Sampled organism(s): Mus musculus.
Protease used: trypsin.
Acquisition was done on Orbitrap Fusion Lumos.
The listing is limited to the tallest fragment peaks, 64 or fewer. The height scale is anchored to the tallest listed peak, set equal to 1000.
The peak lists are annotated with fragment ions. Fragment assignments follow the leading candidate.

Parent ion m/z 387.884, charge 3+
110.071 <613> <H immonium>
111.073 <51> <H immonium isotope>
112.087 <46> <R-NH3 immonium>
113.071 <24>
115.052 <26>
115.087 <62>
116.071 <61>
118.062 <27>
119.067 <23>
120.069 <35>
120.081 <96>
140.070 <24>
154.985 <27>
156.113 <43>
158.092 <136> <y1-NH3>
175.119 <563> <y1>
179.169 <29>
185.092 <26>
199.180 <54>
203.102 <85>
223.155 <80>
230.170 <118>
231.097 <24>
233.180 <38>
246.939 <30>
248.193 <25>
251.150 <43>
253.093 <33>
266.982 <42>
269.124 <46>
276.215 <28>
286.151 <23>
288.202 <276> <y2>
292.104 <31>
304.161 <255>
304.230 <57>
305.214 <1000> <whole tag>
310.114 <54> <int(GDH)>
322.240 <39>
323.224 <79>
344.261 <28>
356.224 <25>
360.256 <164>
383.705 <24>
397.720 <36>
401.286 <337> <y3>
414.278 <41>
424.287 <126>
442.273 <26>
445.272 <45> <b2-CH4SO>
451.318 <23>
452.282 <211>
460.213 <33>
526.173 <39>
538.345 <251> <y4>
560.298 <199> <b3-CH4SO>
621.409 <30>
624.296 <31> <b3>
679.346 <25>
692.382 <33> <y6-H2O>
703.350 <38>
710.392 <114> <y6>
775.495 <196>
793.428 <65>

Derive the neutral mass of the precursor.
First m/z − 1.00728, then × 3: 1160.630 Da.

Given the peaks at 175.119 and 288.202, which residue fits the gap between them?
The gap amounts to 113.083; the matching residue is leucine or isoleucine (L/I) at residue mass 113.084.

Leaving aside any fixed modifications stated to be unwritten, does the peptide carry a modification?
Yes, a TMTpro tag on the N-terminus and oxidation on M1.

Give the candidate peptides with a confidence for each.
[+304.2071]-M[+15.9949]GDHIIR
Probability correct: 99%